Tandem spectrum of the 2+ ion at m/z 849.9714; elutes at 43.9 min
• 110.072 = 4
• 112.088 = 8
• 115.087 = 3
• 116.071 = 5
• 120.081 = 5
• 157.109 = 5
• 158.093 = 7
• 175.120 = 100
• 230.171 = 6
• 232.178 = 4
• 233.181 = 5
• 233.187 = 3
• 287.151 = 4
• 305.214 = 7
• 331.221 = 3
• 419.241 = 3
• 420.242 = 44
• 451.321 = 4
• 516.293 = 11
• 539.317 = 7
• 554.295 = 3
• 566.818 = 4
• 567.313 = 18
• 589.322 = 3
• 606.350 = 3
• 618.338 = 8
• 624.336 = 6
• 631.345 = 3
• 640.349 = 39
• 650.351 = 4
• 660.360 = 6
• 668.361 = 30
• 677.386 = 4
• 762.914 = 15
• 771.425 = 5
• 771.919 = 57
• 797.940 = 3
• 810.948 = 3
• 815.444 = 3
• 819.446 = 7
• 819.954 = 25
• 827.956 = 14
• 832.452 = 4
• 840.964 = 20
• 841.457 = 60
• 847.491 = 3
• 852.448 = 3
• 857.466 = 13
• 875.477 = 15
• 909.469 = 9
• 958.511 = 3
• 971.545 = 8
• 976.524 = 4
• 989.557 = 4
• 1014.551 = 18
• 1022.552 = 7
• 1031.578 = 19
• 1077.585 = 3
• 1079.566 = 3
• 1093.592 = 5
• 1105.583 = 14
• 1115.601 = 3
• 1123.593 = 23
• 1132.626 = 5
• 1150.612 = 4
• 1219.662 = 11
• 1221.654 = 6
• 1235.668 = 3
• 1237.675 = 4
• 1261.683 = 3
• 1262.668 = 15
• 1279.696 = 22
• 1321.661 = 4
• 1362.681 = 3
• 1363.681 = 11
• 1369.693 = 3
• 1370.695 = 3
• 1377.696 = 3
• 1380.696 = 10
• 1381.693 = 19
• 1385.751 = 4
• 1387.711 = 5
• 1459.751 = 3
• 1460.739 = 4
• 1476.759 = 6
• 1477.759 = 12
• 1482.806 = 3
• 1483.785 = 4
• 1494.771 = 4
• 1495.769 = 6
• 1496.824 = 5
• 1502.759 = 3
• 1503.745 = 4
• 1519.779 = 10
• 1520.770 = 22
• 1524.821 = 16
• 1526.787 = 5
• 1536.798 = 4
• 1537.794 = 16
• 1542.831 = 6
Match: [TMTpro]-DFTPSGIAGAFRR
How sure: confident
Other candidates: none close
Calculated mass: 1697.9174 Da | Precursor error: +6.4 ppm | Protein's organism: Mus musculus | Observed mass: 1697.928 Da | Residues whose order the peaks leave open: P4-S5
Explained peaks: R-NH3 immonium (112.088); F immonium (120.081); y1-H2O (157.109); y1-NH3 (158.093); y1 (175.120); whole tag (305.214); y2 (331.221); b1 (420.242); y10(2+) (516.293); a2 (539.317); y11(2+) (566.818); b2 (567.313); y5-NH3 (589.322); y5 (606.350); y12-H2O(2+) (631.345); y12(2+) (640.349); b3-H2O (650.351); y6-NH3 (660.360); b3 (668.361); y6 (677.386); b12(2+) (762.914); precursor-H2O(2+) (840.964); precursor-NH3(2+) (841.457); y8 (847.491); b5 (852.448); b6 (909.469); y10-NH3 (1014.551); b7 (1022.552); y10 (1031.578); b8 (1093.592); y11-NH3 (1115.601); y11 (1132.626); b9 (1150.612); b10 (1221.654); y12-H2O (1261.683); y12-NH3 (1262.668); y12 (1279.696); a12 (1496.824); b12 (1524.821)

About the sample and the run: The sample under study is from Mus musculus. Sample details: material: heart tissue; fraction: 31. Enzyme used for proteolysis: trypsin. Acquisition: HCD on Q Exactive HF.